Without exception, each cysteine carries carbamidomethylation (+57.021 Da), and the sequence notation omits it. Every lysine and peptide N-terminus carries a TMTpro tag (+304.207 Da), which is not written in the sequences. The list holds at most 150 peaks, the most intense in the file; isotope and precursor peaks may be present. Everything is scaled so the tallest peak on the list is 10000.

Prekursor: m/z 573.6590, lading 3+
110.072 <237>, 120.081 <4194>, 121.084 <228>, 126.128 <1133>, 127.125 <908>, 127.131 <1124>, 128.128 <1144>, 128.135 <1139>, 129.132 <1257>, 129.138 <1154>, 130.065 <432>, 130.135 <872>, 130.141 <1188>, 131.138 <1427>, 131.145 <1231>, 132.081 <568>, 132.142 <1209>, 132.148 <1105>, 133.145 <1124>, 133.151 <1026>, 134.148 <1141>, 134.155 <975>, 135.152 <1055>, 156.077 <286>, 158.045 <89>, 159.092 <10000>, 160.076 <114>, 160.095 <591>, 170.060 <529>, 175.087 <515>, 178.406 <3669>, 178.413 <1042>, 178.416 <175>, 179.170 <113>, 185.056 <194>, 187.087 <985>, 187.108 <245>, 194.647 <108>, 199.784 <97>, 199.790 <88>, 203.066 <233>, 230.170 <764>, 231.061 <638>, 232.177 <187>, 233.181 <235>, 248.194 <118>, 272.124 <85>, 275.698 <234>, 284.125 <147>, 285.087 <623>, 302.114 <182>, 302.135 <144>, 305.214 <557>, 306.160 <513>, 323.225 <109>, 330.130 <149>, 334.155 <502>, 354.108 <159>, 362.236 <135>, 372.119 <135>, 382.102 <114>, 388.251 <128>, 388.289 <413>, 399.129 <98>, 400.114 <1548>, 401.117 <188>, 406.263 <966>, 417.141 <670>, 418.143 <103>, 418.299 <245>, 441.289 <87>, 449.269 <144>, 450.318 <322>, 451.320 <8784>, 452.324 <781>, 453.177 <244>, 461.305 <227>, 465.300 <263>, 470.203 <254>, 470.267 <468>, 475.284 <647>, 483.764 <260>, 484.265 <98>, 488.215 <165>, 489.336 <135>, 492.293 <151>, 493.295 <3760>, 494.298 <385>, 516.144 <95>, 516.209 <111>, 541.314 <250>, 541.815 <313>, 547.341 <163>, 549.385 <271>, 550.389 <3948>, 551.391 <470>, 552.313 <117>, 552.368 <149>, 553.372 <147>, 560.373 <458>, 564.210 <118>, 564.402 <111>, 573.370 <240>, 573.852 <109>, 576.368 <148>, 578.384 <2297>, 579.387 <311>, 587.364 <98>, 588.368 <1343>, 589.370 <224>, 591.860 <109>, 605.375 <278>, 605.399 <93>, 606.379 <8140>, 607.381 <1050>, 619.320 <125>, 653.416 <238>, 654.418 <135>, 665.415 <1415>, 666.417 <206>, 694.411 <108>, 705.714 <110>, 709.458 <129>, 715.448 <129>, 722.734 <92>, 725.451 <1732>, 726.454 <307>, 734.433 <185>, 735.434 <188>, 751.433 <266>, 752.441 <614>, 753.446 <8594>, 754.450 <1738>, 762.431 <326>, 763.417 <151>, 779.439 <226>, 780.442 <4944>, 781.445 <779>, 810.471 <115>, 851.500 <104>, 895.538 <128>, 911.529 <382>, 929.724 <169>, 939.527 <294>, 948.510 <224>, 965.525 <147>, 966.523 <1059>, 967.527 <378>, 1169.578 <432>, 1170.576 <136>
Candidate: TSIFWN(deam)DVK
Confidence in the match: 99%
Mods: deamidation on N6 | Formula: C68[13C]14H125N13[15N]4O22 | Precursor error: +0.9 ppm | Cleavages seen: 8 of 8 | Source protein: Eukaryotic translation initiation factor 3 subunit B (EIF3B, P55884) | Organism: Homo sapiens | Residues whose order the peaks leave open: none
Labelled peaks: 159.092 Imm-W, 451.320 y1, 753.446 b4, 606.379 b3, 780.442 y4, 120.081 Imm-F, 550.389 y2, 493.295 b2, 578.384 a3, 754.450 b4 iso1, 725.451 a4, 131.138 tag reporter, 665.415 y3, 588.368 b3-H2O, 129.132 tag reporter, 131.145 tag reporter, 132.142 tag reporter, 130.141 tag reporter, 129.138 tag reporter, 128.128 tag reporter, 134.148 tag reporter, 128.135 tag reporter, 126.128 tag reporter, 127.131 tag reporter, 133.145 tag reporter, 132.148 tag reporter, 966.523 y5, 135.152 tag reporter, 607.381 b3 iso1, 133.151 tag reporter, 134.155 tag reporter, 406.263 b1, 127.125 tag reporter, 130.135 tag reporter, 452.324 y1 iso1, 781.445 y4 iso1, 417.141 internal WN(deam)D, 475.284 b2-H2O, 231.061 internal N(deam)D, 160.095 Imm-W iso1, 305.214 cleaved tag, 306.160 internal FW-CO, 334.155 internal FW, 551.391 y2 iso1, 1169.578 b7, 494.298 b2 iso1, 911.529 a5, 967.527 y5 iso1, 762.431 y4-H2O, 579.387 a3 iso1, 726.454 a4 iso1, 939.527 b5, 465.300 a2, 483.764 y5 2+, 275.698 y2 2+, 203.066 internal N(deam)D-CO, 121.084 Imm-F iso1, 589.370 b3-H2O iso1, 948.510 y5-H2O, 666.417 y3 iso1, 735.434 b4-H2O, 302.114 internal WN(deam), 763.417 y4-NH3, 330.130 internal N(deam)DV, 1170.576 b7 iso1, 564.210 internal FWN(deam)D, 516.209 internal WN(deam)DV, 418.143 internal WN(deam)D iso1, 484.265 y5 2+ iso1

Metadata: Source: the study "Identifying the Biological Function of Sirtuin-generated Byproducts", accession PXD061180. The sample analysed here came from Homo sapiens. Sample details: strain: HCT116; material: cell lysate; extract: soluble fraction after 48-58 °C heat gradient; multiplexed treatments: water control, O-acetyl-ADP-ribose, ADP-ribose, nicotinamide, NAD, AMP (1 mM each). The sample was digested using trypsin. MS instrument: Orbitrap Fusion Lumos | fragmentation: HCD.